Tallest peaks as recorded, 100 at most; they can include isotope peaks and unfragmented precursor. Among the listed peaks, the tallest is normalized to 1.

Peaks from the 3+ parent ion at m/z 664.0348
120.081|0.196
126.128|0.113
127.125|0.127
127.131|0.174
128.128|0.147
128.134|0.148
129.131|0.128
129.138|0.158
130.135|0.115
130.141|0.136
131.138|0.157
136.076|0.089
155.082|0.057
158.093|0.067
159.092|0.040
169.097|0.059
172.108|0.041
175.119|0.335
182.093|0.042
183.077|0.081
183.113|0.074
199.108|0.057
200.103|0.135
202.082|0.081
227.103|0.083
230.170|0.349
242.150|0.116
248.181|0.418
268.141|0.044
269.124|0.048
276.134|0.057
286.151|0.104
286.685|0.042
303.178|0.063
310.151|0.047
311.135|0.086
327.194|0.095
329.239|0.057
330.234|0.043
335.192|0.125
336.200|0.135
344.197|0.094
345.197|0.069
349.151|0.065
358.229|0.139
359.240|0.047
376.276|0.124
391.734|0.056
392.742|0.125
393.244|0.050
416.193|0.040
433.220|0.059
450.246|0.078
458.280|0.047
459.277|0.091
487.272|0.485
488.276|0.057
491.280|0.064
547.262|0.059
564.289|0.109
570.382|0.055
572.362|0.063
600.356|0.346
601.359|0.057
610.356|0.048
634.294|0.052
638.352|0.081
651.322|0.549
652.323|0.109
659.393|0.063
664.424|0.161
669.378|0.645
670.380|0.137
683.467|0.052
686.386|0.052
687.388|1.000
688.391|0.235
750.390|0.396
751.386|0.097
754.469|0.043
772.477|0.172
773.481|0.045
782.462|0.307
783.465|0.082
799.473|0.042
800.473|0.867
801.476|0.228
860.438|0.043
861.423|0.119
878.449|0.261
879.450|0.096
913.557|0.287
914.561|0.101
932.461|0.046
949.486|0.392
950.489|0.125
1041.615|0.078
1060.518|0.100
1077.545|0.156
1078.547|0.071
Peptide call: (+229.16)-QEISLLQAQVSNFQR
Confidence: secure, 99%
Modifications: a TMT 6/10/11-plex tag on the N-terminus
Formula: C84[13C]4H145N24[15N]O27
Precursor error: -1.0 ppm
From protein: Endosome-associated-trafficking regulator 1 (ENTR1, Q96C92)
Location: 350-364
Protein's organism: Homo sapiens
Precursor neutral mass: 1989.083 Da
Order not shown by the fragments: none
What each peak is: immonium F (120.081), reporter (126.128), reporter (127.125), reporter (127.131), reporter (128.128), reporter (128.134), reporter (129.131), reporter (129.138), reporter (130.135), reporter (130.141), reporter (131.138), y1-NH3 (158.093), internal QA-CO (172.108), y1 (175.119), internal QA (200.103), internal SN (202.082), intact tag (230.170), internal LQ (242.150), internal FQ (276.134), y2-NH3 (286.151), y2 (303.178), a1 (330.234), internal SNF (349.151), b1 (358.229), y3-NH3 (433.220), y3 (450.246), a2 (459.277), b2 (487.272), b2 isotope (488.276), y4-NH3 (547.262), y4 (564.289), a3 (572.362), b3 (600.356), b3 isotope (601.359), y5-NH3 (634.294), y5 (651.322), y5 isotope (652.323), a4 (659.393), b4-H2O (669.378), b4-H2O isotope (670.380), b4 (687.388), b4 isotope (688.391), y6 (750.390), a5 (772.477), a5 isotope (773.481), b5-H2O (782.462), b5-H2O isotope (783.465), b5 (800.473), b5 isotope (801.476), y7-H2O (860.438), y7-NH3 (861.423), y7 (878.449), y7 isotope (879.450), b6 (913.557), b6 isotope (914.561), y8-NH3 (932.461), y8 (949.486), y8 isotope (950.489), b7 (1041.615), y9-NH3 (1060.518), y9 (1077.545), y9 isotope (1078.547)

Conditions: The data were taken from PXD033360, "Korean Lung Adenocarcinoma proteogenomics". Biological source: Homo sapiens. Recorded for this sample: material: lung tissue; clinical group: never-smoker lung adenocarcinoma without EGFR or ALK alteration; extract: tryptic peptides, high-pH reversed-phase fraction, global proteome; fraction: 1. The proteins underwent trypsin digestion. The measurements used Q Exactive as the mass spectrometer and HCD for fragmentation.